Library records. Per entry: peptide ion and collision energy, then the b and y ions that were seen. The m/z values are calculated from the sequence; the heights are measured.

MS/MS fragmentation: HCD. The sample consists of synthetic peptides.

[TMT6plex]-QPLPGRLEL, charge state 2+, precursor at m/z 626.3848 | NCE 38
(132.102 2%) y1
(261.145 2%) y2
(342.706 1%) y6 2+
(358.229 100%) b1
(439.774 19%) b6 2+
(455.282 7%) b2
(496.316 2%) b7 2+
(530.330 1%) y4
(560.837 12%) b8 2+
(568.366 41%) b3
(587.351 1%) y5
(684.404 20%) y6
(722.440 3%) b5
(797.488 4%) y7
(894.541 76%) y8

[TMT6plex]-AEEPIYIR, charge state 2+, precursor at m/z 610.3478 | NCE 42
(175.119 76%) y1
(288.203 11%) y2
(301.207 23%) b1
(430.250 41%) b2
(451.266 8%) y3
(559.292 100%) b3
(564.350 3%) y4
(656.345 37%) b4
(661.403 56%) y5
(769.429 50%) b5
(790.446 14%) y6
(919.488 6%) y7
(932.493 14%) b6

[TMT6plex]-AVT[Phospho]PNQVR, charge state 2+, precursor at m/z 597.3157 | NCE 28
(175.119 11%) y1
(274.187 4%) y2
(301.207 6%) b1
(400.276 6%) b2
(402.246 3%) y3
(516.289 2%) y4
(581.290 8%) b3
(613.342 100%) y5
(792.385 2%) b5
(920.444 3%) b6
(1019.512 2%) b7